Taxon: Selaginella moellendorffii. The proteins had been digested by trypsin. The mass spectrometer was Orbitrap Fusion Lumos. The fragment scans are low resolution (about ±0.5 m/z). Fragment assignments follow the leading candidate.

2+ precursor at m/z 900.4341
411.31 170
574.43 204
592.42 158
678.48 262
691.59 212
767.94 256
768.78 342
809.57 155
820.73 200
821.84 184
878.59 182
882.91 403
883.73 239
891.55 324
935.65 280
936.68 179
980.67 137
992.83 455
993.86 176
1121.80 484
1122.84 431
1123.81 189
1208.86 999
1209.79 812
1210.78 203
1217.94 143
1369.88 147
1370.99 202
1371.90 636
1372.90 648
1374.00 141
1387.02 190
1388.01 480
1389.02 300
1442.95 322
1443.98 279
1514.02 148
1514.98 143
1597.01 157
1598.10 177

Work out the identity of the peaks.
* 411.31 = b6-H2O
* 574.43 = b7-H2O
* 592.42 = b7
* 691.59 = y6
* 820.73 = y7
* 891.55 = parent-H2O^2
* 935.65 = y8
* 936.68 = y8 M+1
* 980.67 = b10
* 1121.80 = y9
* 1122.84 = y9 M+1
* 1208.86 = y10
* 1209.79 = y10 M+1
* 1369.88 = b13
* 1371.90 = y11
* 1372.90 = y11 M+1
* 1442.95 = y12
* 1443.98 = y12 M+1
* 1514.02 = y13
* 1514.98 = y13 M+1
* 1597.01 = b15
* 1598.10 = b15 M+1

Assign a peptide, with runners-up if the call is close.
1. SAGAAAYSWDEFLNLGK (99%)

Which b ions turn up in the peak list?
b7, b10, b13 and b15.

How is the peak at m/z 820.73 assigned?
The annotation at m/z 820.73 is y7, which stands for the last 7 residues (EFLNLGK), charge 1+.